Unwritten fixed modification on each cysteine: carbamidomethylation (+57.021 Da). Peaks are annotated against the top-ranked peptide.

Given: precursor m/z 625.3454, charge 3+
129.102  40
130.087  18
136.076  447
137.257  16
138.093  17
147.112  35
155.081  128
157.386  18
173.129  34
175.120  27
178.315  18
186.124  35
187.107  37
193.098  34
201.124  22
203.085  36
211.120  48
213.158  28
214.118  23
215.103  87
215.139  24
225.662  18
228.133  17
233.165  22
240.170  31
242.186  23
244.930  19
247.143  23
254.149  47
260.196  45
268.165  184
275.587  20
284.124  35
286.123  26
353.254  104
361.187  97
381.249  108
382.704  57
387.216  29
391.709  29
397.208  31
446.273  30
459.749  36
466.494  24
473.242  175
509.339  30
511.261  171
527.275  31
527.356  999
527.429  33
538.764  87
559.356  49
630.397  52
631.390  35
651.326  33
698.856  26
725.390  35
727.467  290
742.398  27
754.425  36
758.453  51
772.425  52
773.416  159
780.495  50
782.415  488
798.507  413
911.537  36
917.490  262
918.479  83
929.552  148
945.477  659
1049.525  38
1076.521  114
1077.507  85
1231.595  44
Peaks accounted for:
147.112 y1+
260.196 y2+
527.356 y5+
727.467 y7+
798.507 y8+
929.552 y9+
511.261 b5+
725.390 b7+
782.415 b8+
391.709 b8++
945.477 b9+
473.242 b9++
1076.521 b10+
538.764 b10++
129.102 y1-H2O+
130.087 y1-NH3+
242.186 y2-H2O+
780.495 y8-H2O+
911.537 y9-H2O+
211.120 b2-NH3+
382.704 b8-H2O++
155.081 int(PG)
173.129 int(TV-CO)
201.124 int(TV)
203.085 int(MA)
215.139 int(IT)
254.149 int(VPG)
268.165 int(PGL)
284.124 int(PGE)
381.249 int(PGLL)
397.208 int(PGEI)
136.076 Imm-Y
Call: ARPGEITGYMATVPGLLK, secure, 99%
Modifications: none
Share of listed intensity explained: 72%
Bonds covered: 9 of 17
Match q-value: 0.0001
Protein: Myeloid-associated differentiation marker (Myadm, O35682)
Position in protein: 154-171
Precursor neutral mass: 1873.014 Da

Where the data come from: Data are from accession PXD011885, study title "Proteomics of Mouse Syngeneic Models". This sample is of Mus musculus origin. The sample: strain: 4T1; tumor type: breast cancer; extract: membrane-enriched fraction. The proteins had been digested by trypsin. These are HCD spectra acquired on Q Exactive.